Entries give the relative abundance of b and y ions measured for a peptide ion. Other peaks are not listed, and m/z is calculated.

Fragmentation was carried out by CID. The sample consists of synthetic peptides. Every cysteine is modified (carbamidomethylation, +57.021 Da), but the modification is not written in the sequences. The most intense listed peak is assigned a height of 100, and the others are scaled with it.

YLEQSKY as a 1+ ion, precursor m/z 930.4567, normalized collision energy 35
621.288; 100 = b5
749.383; 80 = b6
534.256; 44 = b4
654.309; 42 = y5
406.197; 32 = b3
525.267; 30 = y4
397.208; 23 = y3
767.393; 21 = y6
310.176; 16 = y2
277.155; 13 = b2

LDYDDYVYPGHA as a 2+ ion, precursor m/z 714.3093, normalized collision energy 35
544.251; 100 = y5
381.188; 75 = y4
884.367; 57 = b7
1047.431; 52 = b8
643.320; 33 = y6
622.235; 25 = b5
785.299; 20 = b6
806.383; 20 = y7
600.254; 16 = y10(2+)
921.410; 14 = y8
1036.437; 13 = y9
1199.500; 12 = y10
507.209; 9 = b4
657.767; 8 = y11(2+)
669.786; 8 = b11(2+)
227.114; 5 = y2
229.118; 4 = b2
284.135; 4 = y3
1201.505; 4 = b10
392.182; 3 = b3
461.209; 2 = y8(2+)
1144.483; 2 = b9
1314.527; 2 = y11
518.722; 1 = y9(2+)

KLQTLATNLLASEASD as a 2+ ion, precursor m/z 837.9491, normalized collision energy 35
584.377; 100 = b5
771.430; 95 = b15(2+)
655.414; 70 = b6
692.310; 66 = y7
805.394; 66 = y8
727.914; 55 = b14(2+)
579.226; 53 = y6
508.189; 41 = y5
756.461; 40 = b7
421.157; 16 = y4
627.874; 15 = b12(2+)
292.114; 10 = y3
471.293; 10 = b4
370.245; 9 = b3
548.840; 8 = b10(2+)
492.298; 6 = b9(2+)
242.186; 3 = b2
435.756; 2 = b8(2+)

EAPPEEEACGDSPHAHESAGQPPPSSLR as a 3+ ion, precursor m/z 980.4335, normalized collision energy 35
753.425; 100 = y7
877.932; 60 = y17(2+)
1093.938; 40 = b21(2+)
1321.580; 40 = y25(2+)
834.416; 20 = y16(2+)
938.505; 20 = y9
963.956; 20 = y19(2+)
1079.490; 20 = y21(2+)
1144.011; 20 = y22(2+)
1370.107; 20 = y26(2+)
785.890; 13 = y15(2+)
1043.972; 13 = y20(2+)
1208.533; 13 = y23(2+)
653.278; 7 = b6
1029.908; 7 = b20(2+)

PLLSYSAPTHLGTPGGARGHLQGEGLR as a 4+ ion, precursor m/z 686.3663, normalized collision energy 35
807.079; 100 = y24(3+)
844.774; 100 = y25(3+)
781.911; 32 = y16(2+)
838.453; 31 = y17(2+)
778.068; 25 = y23(3+)
671.024; 20 = y20(3+)
702.876; 13 = y14(2+)
882.468; 11 = y26(3+)
1006.033; 11 = y20(2+)
534.280; 8 = b10(2+)
661.356; 8 = b6
604.991; 7 = y18(3+)
669.856; 7 = b13(2+)
723.714; 7 = y22(3+)
590.822; 6 = b11(2+)
695.373; 6 = b21(3+)
211.144; 5 = b2
324.228; 5 = b3
718.383; 5 = b14(2+)
753.400; 5 = y15(2+)
574.324; 4 = b5
659.347; 4 = y6
468.920; 3 = y14(3+)
772.431; 3 = y7
411.260; 2 = b4
611.992; 2 = b19(3+)
625.839; 2 = y12(2+)
638.673; 2 = y19(3+)
654.350; 2 = y13(2+)
657.678; 2 = b20(3+)
732.393; 2 = b7
810.923; 2 = b17(2+)
829.445; 2 = b8
930.493; 2 = b9
957.506; 2 = y19(2+)
1085.067; 2 = y22(2+)
345.224; 1 = y3
502.603; 1 = y15(3+)
592.985; 1 = b18(3+)
597.329; 1 = y11(2+)
619.332; 1 = b12(2+)
906.982; 1 = y18(2+)
909.490; 1 = y8

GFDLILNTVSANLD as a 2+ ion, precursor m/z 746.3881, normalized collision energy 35
946.484; 100 = y9
719.357; 84 = y7
546.292; 61 = b5
833.400; 59 = y8
659.376; 52 = b6
519.241; 46 = y5
973.535; 44 = b9
773.419; 35 = b7
618.309; 21 = y6
433.208; 19 = b4
1131.604; 19 = b11
1245.647; 16 = b12
1059.568; 14 = y10
1060.567; 14 = b10
361.172; 11 = y3
874.467; 10 = b8
320.124; 7 = b3
247.129; 5 = y2
432.209; 5 = y4
1172.652; 2 = y11

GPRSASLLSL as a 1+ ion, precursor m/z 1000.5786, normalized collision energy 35
869.484; 100 = b9
846.504; 82 = y8
782.452; 43 = b8
669.368; 14 = b7
943.557; 14 = y9
311.183; 11 = b3
398.215; 7 = b4
469.252; 7 = b5
556.284; 7 = b6
690.403; 4 = y7

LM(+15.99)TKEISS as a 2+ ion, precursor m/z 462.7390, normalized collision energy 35
664.351; 100 = y6
732.396; 73 = b6
410.218; 47 = b7(2+)
261.127; 36 = b2
819.428; 34 = b7
193.082; 31 = y2
362.174; 10 = b3
563.304; 10 = y5
406.197; 9 = y7(2+)
366.702; 8 = b6(2+)
619.312; 8 = b5
811.387; 8 = y7
435.209; 7 = y4
306.166; 3 = y3
490.269; 1 = b4

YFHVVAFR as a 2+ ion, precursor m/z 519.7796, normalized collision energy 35
364.714; 100 = y6(2+)
492.293; 35 = y4
591.361; 35 = y5
448.198; 24 = b3
728.420; 20 = y6
547.266; 11 = b4
438.248; 10 = y7(2+)
393.224; 9 = y3
646.335; 5 = b5
322.187; 3 = y2
311.139; 2 = b2
717.372; 2 = b6
864.440; 1 = b7

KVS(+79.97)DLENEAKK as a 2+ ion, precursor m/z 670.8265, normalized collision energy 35
831.457; 100 = y7
589.330; 70 = y5
718.373; 70 = y6
1194.540; 68 = b10
510.196; 67 = b4
946.484; 63 = y8
1066.445; 58 = b9
606.779; 53 = y10(2+)
346.245; 50 = y3
752.323; 50 = b6
995.408; 42 = b8
1113.482; 33 = y9
228.171; 23 = b2
275.208; 11 = y2
395.169; 10 = b3
557.245; 10 = y9(2+)
475.287; 9 = y4
1212.551; 8 = y10
866.366; 7 = b7
498.208; 6 = b8(2+)
597.774; 5 = b10(2+)
416.232; 3 = y7(2+)
376.665; 2 = b6(2+)
533.726; 2 = b9(2+)